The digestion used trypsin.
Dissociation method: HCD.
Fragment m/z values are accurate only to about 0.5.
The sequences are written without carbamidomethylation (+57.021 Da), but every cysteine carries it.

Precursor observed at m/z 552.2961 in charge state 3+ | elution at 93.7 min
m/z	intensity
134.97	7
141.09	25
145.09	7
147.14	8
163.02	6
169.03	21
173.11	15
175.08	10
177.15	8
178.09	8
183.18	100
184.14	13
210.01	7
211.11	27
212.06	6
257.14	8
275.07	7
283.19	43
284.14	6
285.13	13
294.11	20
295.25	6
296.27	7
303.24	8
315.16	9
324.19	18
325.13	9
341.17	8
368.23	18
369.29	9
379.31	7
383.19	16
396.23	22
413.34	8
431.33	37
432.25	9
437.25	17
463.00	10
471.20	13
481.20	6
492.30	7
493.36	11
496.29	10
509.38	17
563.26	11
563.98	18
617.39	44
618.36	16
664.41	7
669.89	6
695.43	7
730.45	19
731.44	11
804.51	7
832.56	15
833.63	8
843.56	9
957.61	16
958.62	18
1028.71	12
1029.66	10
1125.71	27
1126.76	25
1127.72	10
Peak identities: [(617.39, "y4"), (431.33, "y3"), (1125.71, "y9"), (294.11, "y2"), (730.45, "y5"), (618.36, "y4 iso1"), (957.61, "y7"), (173.11, "b2"), (1028.71, "y8"), (563.26, "y9++"), (731.44, "y5 iso1"), (843.56, "y6"), (432.25, "y3 iso1"), (413.34, "y3-H2O"), (147.14, "y1"), (145.09, "a2")]
Top hit: DGFPIPANIIWHFK (confident)
Modifications: none | Chemical formula: C82H115N19O18 | Precursor mass error: -0.2 ppm | Explained intensity: 29% | Bond coverage: 10 of 13 | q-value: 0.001 | Precursor neutral mass: 1653.866 Da